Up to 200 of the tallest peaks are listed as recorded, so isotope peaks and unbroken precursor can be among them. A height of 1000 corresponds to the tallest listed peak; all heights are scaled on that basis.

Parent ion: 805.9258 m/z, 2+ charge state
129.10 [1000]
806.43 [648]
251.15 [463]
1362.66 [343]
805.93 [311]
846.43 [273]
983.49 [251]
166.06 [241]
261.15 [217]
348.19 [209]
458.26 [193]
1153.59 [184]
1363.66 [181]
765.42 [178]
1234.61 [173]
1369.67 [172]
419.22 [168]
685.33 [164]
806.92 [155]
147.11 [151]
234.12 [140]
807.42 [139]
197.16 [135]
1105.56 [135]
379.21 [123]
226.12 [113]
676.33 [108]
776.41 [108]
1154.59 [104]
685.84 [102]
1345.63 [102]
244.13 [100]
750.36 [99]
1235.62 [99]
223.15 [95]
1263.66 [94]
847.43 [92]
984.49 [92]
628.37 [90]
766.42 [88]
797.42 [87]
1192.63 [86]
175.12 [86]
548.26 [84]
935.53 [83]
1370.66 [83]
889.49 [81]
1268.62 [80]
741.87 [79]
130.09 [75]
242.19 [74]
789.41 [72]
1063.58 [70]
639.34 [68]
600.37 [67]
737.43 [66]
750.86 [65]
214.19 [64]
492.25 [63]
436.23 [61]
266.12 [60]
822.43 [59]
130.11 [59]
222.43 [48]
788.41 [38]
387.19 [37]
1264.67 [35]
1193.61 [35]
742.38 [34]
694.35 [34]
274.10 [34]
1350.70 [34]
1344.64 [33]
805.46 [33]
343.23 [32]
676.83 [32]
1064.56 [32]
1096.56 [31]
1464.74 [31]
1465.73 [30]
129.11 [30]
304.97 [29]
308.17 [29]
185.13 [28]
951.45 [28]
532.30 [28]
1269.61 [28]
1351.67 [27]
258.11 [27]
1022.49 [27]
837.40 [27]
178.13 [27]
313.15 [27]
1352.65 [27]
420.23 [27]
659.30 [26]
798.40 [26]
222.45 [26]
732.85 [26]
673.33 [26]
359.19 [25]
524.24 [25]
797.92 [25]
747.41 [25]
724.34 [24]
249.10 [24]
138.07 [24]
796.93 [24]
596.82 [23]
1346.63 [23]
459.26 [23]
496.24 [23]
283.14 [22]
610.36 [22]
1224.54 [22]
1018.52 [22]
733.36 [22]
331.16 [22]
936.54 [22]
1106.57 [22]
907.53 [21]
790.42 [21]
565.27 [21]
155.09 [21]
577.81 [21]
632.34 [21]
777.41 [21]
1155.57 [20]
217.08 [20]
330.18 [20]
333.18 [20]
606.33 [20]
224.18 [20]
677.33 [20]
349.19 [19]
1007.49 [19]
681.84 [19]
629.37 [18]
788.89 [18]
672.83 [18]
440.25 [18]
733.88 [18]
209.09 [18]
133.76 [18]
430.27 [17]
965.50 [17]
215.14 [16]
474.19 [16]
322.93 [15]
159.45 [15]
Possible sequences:
* KITDGLHGLQEASNK, very high, 99%
Modified residues: none
Calculated monoisotopic mass: 1609.8424 Da
Organism: Mus musculus
Measured neutral mass: 1609.837 Da
What each peak is: 129.10 y1-H2O, 130.09 y1-NH3, 130.11 y1-H2O iso1, 147.11 y1, 214.19 a2, 217.08 internal-TD, 223.15 internal-LH-CO, 224.18 b2-H2O, 242.19 b2, 244.13 y2-NH3, 251.15 internal-LH, 258.11 internal-QE, 261.15 y2, 274.10 internal-TDG, 308.17 internal-GLH, 330.18 y3-H2O, 331.16 y3-NH3, 343.23 b3, 348.19 y3, 349.19 y3 iso1, 387.19 internal-ITDG, 419.22 y4, 420.23 y4 iso1, 436.23 internal-HGLQ, 440.25 b4-H2O, 458.26 b4, 459.26 b4 iso1, 492.25 y9^2+, 532.30 b10^2+, 548.26 y5, 596.82 b11^2+, 600.37 a6, 610.36 b6-H2O, 628.37 b6, 629.37 b6 iso1, 632.34 b12^2+, 659.30 y6-NH3, 676.33 y6, 677.33 y6 iso1, 685.33 y13^2+, 685.84 y13^2+ iso1, 733.36 y14-NH3^2+, 737.43 a7, 741.87 y14^2+, 742.38 y14^2+ iso1, 747.41 b7-H2O, 765.42 b7, 766.42 b7 iso1, 789.41 y7, 796.93 p-H2O^2+, 797.42 p-NH3^2+, 797.92 p-NH3^2+ iso1, 805.93 p^2+, 846.43 y8, 847.43 y8 iso1, 907.53 a9, 935.53 b9, 936.54 b9 iso1, 983.49 y9, 984.49 y9 iso1, 1063.58 b10, 1096.56 y10, 1153.59 y11, 1154.59 y11 iso1, 1192.63 b11, 1263.66 b12, 1264.67 b12 iso1, 1268.62 y12, 1350.70 b13, 1351.67 y13-H2O, 1352.65 y13-NH3, 1369.67 y13, 1370.66 y13 iso1, 1464.74 b14

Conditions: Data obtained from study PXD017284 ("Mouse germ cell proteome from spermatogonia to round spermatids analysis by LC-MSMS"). organism=Mus musculus. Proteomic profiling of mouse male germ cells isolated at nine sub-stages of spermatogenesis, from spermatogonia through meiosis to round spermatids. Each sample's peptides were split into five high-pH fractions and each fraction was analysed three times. The sample: material: male germ cells; fraction: fraction 2. The protease here was trypsin. MS/MS on Q Exactive HF, fragmentation by HCD.